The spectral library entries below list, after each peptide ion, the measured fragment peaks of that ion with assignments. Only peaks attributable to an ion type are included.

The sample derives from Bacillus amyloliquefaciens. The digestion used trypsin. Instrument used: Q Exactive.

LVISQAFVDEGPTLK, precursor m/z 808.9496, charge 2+
(213.160,100) b2
(1005.523,62) y9
(185.165,55) a2
(1076.563,55) y10
(1291.631,49) y12
(515.317,42) y5
(101.071,36) Q immonium
(759.386,33) y7
(644.359,31) y6
(858.460,25) y8
(458.293,19) y4
(120.081,14) F immonium
(287.133,12) SQA internal
Confidence: 0.99